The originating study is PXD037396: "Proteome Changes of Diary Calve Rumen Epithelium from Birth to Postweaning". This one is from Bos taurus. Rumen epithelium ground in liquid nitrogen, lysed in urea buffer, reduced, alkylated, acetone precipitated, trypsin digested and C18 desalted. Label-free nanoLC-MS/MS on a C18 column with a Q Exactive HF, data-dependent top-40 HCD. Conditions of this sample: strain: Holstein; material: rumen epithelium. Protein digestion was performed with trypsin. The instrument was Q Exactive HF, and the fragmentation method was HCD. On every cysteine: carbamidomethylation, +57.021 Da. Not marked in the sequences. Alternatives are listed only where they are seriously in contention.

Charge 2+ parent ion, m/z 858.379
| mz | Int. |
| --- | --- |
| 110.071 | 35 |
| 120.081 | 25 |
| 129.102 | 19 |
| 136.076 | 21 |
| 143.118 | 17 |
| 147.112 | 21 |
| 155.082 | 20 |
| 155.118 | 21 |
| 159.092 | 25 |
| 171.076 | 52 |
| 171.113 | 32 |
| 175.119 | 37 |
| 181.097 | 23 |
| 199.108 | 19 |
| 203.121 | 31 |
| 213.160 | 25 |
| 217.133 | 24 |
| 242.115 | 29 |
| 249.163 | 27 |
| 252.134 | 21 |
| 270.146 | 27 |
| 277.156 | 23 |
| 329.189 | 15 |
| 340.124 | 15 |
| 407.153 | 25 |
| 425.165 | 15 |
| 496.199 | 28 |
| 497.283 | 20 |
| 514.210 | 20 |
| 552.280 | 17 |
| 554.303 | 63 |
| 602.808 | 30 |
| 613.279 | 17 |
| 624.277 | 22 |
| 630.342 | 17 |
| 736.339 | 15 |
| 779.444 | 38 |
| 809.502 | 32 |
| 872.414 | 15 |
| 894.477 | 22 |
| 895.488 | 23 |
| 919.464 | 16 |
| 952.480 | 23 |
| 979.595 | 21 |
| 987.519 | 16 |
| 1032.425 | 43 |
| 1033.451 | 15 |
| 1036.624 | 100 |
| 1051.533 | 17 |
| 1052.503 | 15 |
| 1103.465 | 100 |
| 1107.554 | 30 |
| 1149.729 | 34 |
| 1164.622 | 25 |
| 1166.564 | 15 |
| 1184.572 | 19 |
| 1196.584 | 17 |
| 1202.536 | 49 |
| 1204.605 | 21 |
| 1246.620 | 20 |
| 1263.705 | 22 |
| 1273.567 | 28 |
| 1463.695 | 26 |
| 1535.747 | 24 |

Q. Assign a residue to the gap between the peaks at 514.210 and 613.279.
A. Subtraction gives 99.069, which matches the residue mass of valine (V) (99.068).

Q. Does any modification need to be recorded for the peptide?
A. None to report.

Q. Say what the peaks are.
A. 147.112 (y1 +K), 624.277 (y5), 1032.425 (y8 +CTF), 1103.465 (y9 +A), 1202.536 (y10 +V), 1273.567 (y11 +A), 736.339 (y13^2 +PT), 514.210 (b5), 613.279 (b6 +V), 129.102 (y1-H2O), 425.165 (b4-H2O), 496.199 (b5-H2O), 252.134 (internal PTA-H2O), 270.146 (internal PTA), 120.081 (immonium F)

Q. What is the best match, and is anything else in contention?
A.
  EDPTAVACTFSCVMK 0.99

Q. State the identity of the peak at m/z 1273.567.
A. The peak at m/z 1273.567 belongs to y11, i.e. the last 11 residues (AVACTFSCVMK), charge 1+.

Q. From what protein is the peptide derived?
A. Coatomer subunit gamma-1 (COPG1, P53620), residues 715 to 729.

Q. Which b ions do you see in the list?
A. b5 and b6.